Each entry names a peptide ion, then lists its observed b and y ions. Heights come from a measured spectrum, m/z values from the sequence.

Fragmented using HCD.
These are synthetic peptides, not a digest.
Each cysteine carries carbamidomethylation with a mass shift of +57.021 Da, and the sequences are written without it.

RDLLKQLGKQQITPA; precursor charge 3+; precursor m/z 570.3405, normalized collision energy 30
187.108/100 <y2>
272.135/2 <b2>
288.155/12 <y3>
377.732/3 <b6 2+>
385.219/2 <b3>
434.274/4 <b7 2+>
462.785/1 <b8 2+>
498.303/11 <b4>
526.832/2 <b9 2+>
590.862/4 <b10 2+>
626.398/11 <b5>
654.891/9 <b11 2+>
711.433/17 <b12 2+>
754.457/7 <b6>
761.957/54 <b13 2+>
842.473/2 <y8>
867.541/4 <b7>
924.562/3 <b8>
955.557/2 <y9>
1052.657/1 <b9>

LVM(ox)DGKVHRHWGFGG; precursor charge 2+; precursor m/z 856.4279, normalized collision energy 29
213.160/15 <b2>
523.230/20 <y5>
595.317/16 <b10 2+>
619.320/100 <y11 2+>
688.356/17 <b11 2+>
716.867/16 <b12 2+>
750.352/30 <y13 2+>
790.401/30 <b13 2+>
816.390/29 <y7>
953.449/44 <y8>
1052.517/41 <y9>
1189.626/25 <b10>
1237.634/27 <y11>

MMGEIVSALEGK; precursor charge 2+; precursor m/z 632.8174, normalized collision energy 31
147.113/2 <y1>
204.134/16 <y2>
263.088/31 <b2>
320.110/19 <b3>
333.177/15 <y3>
408.745/1 <y8 2+>
446.261/14 <y4>
449.152/16 <b4>
517.298/13 <y5>
562.236/3 <b5>
567.297/1 <y11 2+>
604.330/48 <y6>
661.305/1 <b6>
703.398/57 <y7>
816.483/40 <y8>
945.525/9 <y9>
1002.547/100 <y10>
1133.587/19 <y11>

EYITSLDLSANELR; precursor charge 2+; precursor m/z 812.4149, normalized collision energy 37
175.119/37 <y1>
288.203/45 <y2>
293.113/100 <b2>
406.197/9 <b3>
417.246/5 <y3>
507.245/3 <b4>
531.289/11 <y4>
594.277/1 <b5>
602.326/19 <y5>
689.358/45 <y6>
802.442/66 <y7>
822.388/1 <b7>
917.469/52 <y8>
1030.553/23 <y9>
1117.585/38 <y10>
1218.632/50 <y11>
1331.717/9 <y12>

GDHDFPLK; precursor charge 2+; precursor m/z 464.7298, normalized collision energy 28
147.113/65 <y1>
173.056/4 <b2>
260.197/11 <y2>
310.115/16 <b3>
335.135/32 <b6 2+>
357.250/23 <y3>
378.706/100 <y6 2+>
425.142/32 <b4>
436.219/18 <y7 2+>
504.318/23 <y4>
572.210/48 <b5>
619.345/27 <y5>
669.263/18 <b6>
756.404/8 <y6>
782.347/33 <b7>

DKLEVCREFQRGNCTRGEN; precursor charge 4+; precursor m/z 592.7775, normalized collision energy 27
133.061/3 <y1>
244.129/11 <b2>
357.213/4 <b3>
486.256/2 <b4>
595.262/4 <y14 3+>
628.285/10 <y15 3+>
671.299/39 <y16 3+>
708.994/100 <y17 3+>

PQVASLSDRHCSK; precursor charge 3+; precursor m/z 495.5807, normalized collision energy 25
147.113/5 <y1>
226.119/37 <b2>
234.145/3 <y2>
325.187/8 <b3>
344.171/3 <y5 2+>
394.175/2 <y3>
483.256/2 <b5>
545.259/8 <y9 2+>
546.283/3 <b10 2+>
580.777/30 <y10 2+>
626.299/2 <b11 2+>
630.312/100 <y11 2+>
669.815/3 <b12 2+>
687.336/2 <y5>
694.341/41 <y12 2+>
889.394/1 <y7>
1089.511/1 <y9>

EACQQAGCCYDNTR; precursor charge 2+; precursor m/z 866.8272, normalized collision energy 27
175.119/7 <y1>
201.087/3 <b2>
276.167/9 <y2>
361.118/14 <b3>
390.210/17 <y3>
489.176/8 <b4>
494.684/1 <y7 2+>
505.237/21 <y4>
523.195/1 <y8 2+>
558.714/1 <y9 2+>
617.235/12 <b5>
622.743/3 <y10 2+>
668.300/16 <y5>
686.772/6 <y11 2+>
688.272/11 <b6>
745.293/2 <b7>
766.787/21 <y12 2+>
802.306/2 <y13 2+>
828.331/25 <y6>
905.324/3 <b8>
988.361/19 <y7>
1045.383/100 <y8>
1065.355/1 <b9>
1116.420/81 <y9>
1244.478/33 <y10>
1343.445/1 <b11>
1372.537/12 <y11>
1532.568/2 <y12>

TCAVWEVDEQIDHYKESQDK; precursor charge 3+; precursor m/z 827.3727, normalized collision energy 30
147.113/4 <y1>
262.086/62 <b2>
262.140/8 <y2>
333.123/99 <b3>
390.198/4 <y3>
432.191/21 <b4>
477.230/18 <y4>
517.749/3 <y8 2+>
606.273/12 <y5>
618.270/6 <b5>
695.833/4 <y11 2+>
734.368/10 <y6>
747.313/2 <b6>
760.355/11 <y12 2+>
817.868/15 <y13 2+>
867.402/31 <y14 2+>
897.431/11 <y7>
931.924/38 <y15 2+>
961.408/3 <b8>
1024.963/100 <y16 2+>
1034.490/19 <y8>
1074.498/30 <y17 2+>
1110.016/37 <y18 2+>
1149.517/13 <y9>
1262.601/7 <y10>
1519.702/3 <y12>
1634.729/4 <y13>

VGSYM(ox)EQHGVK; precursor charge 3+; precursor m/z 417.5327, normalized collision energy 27
147.113/13 <y1>
157.097/14 <b2>
244.129/1 <b3>
246.181/4 <y2>
303.203/15 <y3>
349.185/1 <y6 2+>
422.703/13 <y7 2+>
440.262/13 <y4>
503.208/2 <b9 2+>
504.234/32 <y8 2+>
547.750/29 <y9 2+>
552.743/1 <b10 2+>
568.320/3 <y5>
576.261/100 <y10 2+>
697.363/20 <y6>
844.398/20 <y7>
948.388/1 <b8>
1005.409/6 <b9>
1007.461/4 <y8>

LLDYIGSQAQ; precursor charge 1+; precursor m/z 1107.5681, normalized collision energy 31
147.076/15 <y1>
218.114/22 <y2>
227.175/23 <b2>
342.202/100 <b3>
346.172/9 <y3>
433.204/4 <y4>
490.226/8 <y5>
505.266/48 <b4>
603.310/10 <y6>
618.350/11 <b5>
675.371/6 <b6>
762.403/3 <b7>
766.373/2 <y7>
890.462/3 <b8>
961.499/3 <b9>

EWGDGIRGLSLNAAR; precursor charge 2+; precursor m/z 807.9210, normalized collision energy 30
175.119/17 <y1>
246.156/1 <y2>
317.193/1 <y3>
431.236/1 <y4>
535.825/1 <y10 2+>
544.320/1 <y5>
564.336/100 <y11 2+>
621.849/1 <y12 2+>
631.352/5 <y6>
650.360/3 <y13 2+>
743.400/32 <y14 2+>
801.458/11 <y8>
814.384/3 <b7>
1184.606/1 <b11>
1440.723/5 <b14>